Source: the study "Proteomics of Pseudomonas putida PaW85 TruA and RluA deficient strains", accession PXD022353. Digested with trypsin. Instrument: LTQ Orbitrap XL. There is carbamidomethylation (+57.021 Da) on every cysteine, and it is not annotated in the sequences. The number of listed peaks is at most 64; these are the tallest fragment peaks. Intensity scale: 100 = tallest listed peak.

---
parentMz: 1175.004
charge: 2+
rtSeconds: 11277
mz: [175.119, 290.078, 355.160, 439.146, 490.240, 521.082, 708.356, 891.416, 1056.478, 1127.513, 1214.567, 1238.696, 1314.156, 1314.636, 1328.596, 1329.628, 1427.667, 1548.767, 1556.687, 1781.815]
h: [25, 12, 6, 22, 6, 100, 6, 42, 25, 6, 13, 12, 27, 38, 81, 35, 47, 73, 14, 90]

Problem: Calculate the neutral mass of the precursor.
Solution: Subtract 1.00728 from the m/z and multiply the result by 2: 2347.993 Da.

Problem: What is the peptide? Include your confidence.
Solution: MFCEPQEVNSAGYQAFWER 0.99

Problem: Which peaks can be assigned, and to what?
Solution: {"y1": 175.119, "internal-CE": 290.078, "internal-EPQ": 355.160, "b3": 439.146, "y3": 490.240, "y5": 708.356, "y15^2": 891.416, "y8": 1056.478, "y9": 1127.513, "y10": 1214.567, "y11": 1328.596, "y12": 1427.667, "y13": 1556.687, "y15": 1781.815}

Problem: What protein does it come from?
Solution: Methyl-accepting chemotaxis transducer/sensory box protein (PP_0779, Q88PR9), residues 197 to 215.

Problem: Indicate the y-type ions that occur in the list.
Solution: y1, y3, y5, y8, y9, y10, y11, y12, y13 and y15.

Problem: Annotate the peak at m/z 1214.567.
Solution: m/z 1214.567 represents y10, namely the last 10 residues (SAGYQAFWER), charge 1+.